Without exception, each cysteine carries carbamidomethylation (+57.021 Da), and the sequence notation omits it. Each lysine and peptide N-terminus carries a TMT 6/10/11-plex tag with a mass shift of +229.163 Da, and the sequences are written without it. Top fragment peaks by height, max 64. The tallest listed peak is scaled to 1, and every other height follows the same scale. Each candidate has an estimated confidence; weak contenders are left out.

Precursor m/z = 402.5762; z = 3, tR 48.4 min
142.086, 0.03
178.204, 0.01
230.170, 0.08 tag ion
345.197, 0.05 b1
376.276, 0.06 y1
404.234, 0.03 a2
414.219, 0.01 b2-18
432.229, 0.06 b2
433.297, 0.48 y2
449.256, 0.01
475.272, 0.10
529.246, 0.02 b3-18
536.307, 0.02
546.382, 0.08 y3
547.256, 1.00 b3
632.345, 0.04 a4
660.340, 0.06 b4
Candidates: {"DSDILGK": "99%"}
Molecular formula: C47[13C]8H94N10[15N]2O17
Mass error: -0.1 ppm
Matched intensity: 92%
Cleavages seen: 6 of 6
Precursor neutral mass: 1204.707 Da
Stretches of unproven order: none

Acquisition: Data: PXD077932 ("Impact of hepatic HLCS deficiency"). Sample species: Mus musculus. Peptides were produced with trypsin as the protease. Instrument: Orbitrap Fusion Lumos, HCD.